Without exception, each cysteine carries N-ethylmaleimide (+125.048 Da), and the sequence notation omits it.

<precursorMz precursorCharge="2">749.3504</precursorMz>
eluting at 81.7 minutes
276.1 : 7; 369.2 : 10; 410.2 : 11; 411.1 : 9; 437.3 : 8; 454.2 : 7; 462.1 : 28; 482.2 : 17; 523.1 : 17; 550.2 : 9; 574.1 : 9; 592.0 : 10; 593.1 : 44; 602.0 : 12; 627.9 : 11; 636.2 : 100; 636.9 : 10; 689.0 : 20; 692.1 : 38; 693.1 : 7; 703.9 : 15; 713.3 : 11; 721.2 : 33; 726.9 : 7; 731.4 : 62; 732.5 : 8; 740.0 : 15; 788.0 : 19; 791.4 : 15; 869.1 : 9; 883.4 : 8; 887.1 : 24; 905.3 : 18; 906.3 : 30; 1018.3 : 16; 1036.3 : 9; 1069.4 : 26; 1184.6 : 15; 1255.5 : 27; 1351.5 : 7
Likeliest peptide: ELADYDVVMWEK (prob. 0.99)
PTMs: none
Mass error: +0.3 ppm
Explained intensity: 48%
Backbone bonds with an ion: 9 of 11
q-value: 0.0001
Observed mass: 1496.686 Da
Ions assigned: 593.1 = y4+, 692.1 = y5+, 906.3 = y7+, 462.1 = y3+, 1255.5 = y10+, 1069.4 = y8+, 887.1 = b8-H2O+, 689.0 = b6-H2O+, 905.3 = b8+, 1018.3 = b9-H2O+, 791.4 = y6+, 740.0 = precursor-H2O++, 1184.6 = y9+, 592.0 = b5+, 1036.3 = b9+, 574.1 = b5-H2O+, 276.1 = y2+, 454.2 = y7++, 693.1 = y5+ 13C

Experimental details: For digestion, trypsin was used. Acquisition details: instrument Orbitrap Fusion Lumos, fragmentation CID. Fragment m/z values are accurate only to about 0.5.